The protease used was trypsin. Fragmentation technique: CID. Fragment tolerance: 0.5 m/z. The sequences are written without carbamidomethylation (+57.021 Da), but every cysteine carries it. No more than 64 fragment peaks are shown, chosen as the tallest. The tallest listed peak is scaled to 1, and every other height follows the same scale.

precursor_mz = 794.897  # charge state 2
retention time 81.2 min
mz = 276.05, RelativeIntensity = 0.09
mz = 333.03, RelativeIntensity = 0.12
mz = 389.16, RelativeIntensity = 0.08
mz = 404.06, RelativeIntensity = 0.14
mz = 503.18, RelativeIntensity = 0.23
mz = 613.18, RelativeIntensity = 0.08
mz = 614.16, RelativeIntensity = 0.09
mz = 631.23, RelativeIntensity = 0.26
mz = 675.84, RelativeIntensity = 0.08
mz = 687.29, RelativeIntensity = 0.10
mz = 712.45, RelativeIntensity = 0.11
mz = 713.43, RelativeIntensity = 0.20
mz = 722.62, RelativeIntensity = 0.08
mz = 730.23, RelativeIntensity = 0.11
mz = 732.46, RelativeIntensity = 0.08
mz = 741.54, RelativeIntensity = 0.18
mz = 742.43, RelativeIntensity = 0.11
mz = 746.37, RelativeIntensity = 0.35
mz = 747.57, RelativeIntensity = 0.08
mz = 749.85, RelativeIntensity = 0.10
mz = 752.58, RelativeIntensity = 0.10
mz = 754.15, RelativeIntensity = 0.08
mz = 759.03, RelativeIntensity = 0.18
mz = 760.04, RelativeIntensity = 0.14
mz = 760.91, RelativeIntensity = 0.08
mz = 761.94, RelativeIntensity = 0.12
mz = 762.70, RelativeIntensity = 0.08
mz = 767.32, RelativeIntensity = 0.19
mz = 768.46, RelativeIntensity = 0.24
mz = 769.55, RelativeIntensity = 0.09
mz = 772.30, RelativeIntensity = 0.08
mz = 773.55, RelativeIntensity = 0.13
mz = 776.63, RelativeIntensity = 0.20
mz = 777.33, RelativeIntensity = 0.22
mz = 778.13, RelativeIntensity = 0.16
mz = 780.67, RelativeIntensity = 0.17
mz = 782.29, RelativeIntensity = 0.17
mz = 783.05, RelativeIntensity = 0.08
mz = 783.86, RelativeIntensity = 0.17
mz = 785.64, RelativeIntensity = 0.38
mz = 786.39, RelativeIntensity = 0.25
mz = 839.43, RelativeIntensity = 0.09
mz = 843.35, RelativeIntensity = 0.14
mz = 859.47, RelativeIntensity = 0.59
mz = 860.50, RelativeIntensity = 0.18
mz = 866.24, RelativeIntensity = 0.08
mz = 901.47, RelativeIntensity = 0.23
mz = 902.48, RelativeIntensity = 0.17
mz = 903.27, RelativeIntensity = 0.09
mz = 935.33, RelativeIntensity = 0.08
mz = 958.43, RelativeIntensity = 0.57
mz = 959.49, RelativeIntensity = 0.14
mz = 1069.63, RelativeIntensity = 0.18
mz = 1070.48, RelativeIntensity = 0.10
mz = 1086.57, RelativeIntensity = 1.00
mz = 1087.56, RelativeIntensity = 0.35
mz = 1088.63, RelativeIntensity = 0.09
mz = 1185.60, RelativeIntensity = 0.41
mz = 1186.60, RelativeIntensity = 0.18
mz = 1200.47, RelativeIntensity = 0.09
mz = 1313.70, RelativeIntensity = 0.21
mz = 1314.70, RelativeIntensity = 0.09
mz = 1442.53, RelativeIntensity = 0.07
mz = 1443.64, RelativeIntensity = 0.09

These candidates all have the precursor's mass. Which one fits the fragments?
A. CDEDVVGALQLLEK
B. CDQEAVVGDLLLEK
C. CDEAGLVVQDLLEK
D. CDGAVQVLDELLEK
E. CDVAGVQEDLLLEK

D; CDGAVQVLDELLEK. In terms of matched b and y ions, the counts are 8 for A, 10 for B, 6 for C, 16 for D and 10 for E.

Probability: 0.99
Fragment matches: 276.05 [b2 or y2], 333.03 [b3], 389.16 [y3], 404.06 [b4], 503.18 [b5], 613.18 [b6-18], 614.16 [b6-17], 631.23 [b6], 730.23 [b7], 746.37 [y6], 747.57 [y6 iso1], 785.64 [precursor-18^2+], 843.35 [b8], 859.47 [y7], 860.50 [y7 iso1], 958.43 [y8 or b9], 1086.57 [y9], 1087.56 [y9 iso1], 1185.60 [y10], 1186.60 [y10 iso1], 1200.47 [b11], 1313.70 [y12], 1314.70 [y12 iso1], 1442.53 [b13]